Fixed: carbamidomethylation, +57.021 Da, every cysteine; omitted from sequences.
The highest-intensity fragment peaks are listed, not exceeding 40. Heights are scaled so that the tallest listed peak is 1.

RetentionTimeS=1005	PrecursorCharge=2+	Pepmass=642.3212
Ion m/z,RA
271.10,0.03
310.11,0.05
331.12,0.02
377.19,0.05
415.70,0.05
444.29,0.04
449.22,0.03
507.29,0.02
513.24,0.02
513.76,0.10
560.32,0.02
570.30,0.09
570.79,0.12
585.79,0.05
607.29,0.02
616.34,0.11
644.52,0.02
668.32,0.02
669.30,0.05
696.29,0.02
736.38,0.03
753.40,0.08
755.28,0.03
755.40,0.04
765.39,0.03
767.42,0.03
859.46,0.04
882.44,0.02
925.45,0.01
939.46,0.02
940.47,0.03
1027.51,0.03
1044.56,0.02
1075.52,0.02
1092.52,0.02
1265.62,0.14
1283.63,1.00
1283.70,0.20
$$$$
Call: GSLSGEHGDGIVR
Match probability: 0.99
PTMs: none
Formula: C52H86N18O20
Monoisotopic mass: 1282.6266 Da
Error: +1.0 ppm
Explained intensity: 60%
Bonds covered: 7 of 12
Precursor neutral mass: 1282.628 Da
Stretches of unproven order: G1-S2, G8-D9, G10-R13
Explained peaks:
444.29: y4
513.24: b6-18
513.76: y10(2+)
570.30: y11(2+)
570.79: y11(2+) M+1
616.34: y6
736.38: y7-17
753.40: y7
882.44: y8
939.46: y9
1283.63: p

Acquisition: Origin (species): Flavobacterium johnsoniae. Sample conditions: medium: CYE medium. The protease here was trypsin. For these measurements the instrument was timsTOF Pro.